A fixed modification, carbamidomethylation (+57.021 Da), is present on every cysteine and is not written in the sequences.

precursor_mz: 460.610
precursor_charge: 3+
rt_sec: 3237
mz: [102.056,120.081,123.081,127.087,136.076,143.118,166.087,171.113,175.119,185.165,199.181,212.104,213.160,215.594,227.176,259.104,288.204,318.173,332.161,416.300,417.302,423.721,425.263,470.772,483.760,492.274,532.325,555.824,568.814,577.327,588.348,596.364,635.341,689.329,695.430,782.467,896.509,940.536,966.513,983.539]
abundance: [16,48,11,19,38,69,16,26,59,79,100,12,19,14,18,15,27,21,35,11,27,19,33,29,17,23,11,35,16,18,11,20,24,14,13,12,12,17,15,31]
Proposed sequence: IIGISNSVK[Carbamyl]HIR - very likely
Modified residues: carbamylation on K9
Molecular formula: C60H106N20O17
Calculated monoisotopic mass: 1378.8045 Da
Share of listed intensity explained: 39%
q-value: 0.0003
Observed mass: 1378.808 Da
Residues the ladder does not order: G3-I4
Annotation:
a2	199.181
y1	175.119
y3	425.263
y8	983.539
y2	288.204
y8^2	492.274
y4	596.364
y10^2	577.327
b2	227.176
y8-NH3^2	483.760
y10-NH3^2	568.814
y8-NH3	966.513
y5	695.430
y7	896.509
y6	782.467

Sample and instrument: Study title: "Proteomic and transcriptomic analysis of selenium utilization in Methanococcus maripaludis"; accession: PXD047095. The biological source of the sample is Methanococcus maripaludis. Protein cleavage by trypsin. These are HCD spectra acquired on Q Exactive.